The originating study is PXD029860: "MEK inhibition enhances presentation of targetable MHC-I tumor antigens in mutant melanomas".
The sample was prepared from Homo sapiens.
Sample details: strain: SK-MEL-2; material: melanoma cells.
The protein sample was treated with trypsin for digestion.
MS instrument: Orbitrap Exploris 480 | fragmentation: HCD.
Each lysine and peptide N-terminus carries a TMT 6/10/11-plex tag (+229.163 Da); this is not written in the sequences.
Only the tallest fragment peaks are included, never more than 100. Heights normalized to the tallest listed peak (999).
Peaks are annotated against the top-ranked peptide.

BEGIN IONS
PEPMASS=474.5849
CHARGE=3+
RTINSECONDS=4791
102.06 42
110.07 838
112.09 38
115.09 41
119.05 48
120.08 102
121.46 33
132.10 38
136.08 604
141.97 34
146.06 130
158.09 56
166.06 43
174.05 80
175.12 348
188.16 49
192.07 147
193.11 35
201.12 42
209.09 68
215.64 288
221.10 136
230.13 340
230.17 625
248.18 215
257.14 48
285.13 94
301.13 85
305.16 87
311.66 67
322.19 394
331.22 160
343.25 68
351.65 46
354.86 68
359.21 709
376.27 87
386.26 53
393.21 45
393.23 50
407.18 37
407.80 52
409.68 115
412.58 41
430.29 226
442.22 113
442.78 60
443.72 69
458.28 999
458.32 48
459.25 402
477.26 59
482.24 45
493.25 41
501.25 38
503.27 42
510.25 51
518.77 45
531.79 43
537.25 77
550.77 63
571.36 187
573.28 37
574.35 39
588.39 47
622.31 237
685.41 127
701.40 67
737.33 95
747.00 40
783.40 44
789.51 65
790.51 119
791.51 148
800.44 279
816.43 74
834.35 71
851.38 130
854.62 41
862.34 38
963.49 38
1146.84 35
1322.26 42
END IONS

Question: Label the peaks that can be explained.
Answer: [(175.12, "y1"), (322.19, "y2"), (459.25, "y3"), (230.13, "y3(2+)"), (622.31, "y4"), (311.66, "y4(2+)"), (737.33, "y5"), (851.38, "y6"), (359.21, "b1"), (458.28, "b2"), (571.36, "b3"), (685.41, "b4"), (800.44, "b5"), (963.49, "b6"), (158.09, "y1-NH3"), (305.16, "y2-NH3"), (442.22, "y3-NH3"), (834.35, "y6-NH3"), (783.40, "b5-NH3"), (331.22, "a1"), (430.29, "a2"), (257.14, "HF-CO internal"), (285.13, "HF internal"), (301.13, "YH internal"), (102.06, "imm E"), (110.07, "imm H"), (112.09, "imm R-NH3"), (120.08, "imm F"), (136.08, "imm Y"), (230.17, "cleaved tag")]

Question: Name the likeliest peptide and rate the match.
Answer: EVINDYHFR (prob. 0.99)

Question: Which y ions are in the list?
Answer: y1, y2, y3, y4, y5 and y6.

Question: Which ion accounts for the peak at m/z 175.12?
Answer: The ion observed at m/z 175.12 is y1. It represents the last residue (R), charge 1+.

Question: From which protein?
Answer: Pyrin and HIN domain-containing protein 1 (PYHIN1, Q6K0P9), residues 15 to 23 (other genes whose proteins hold it: 1).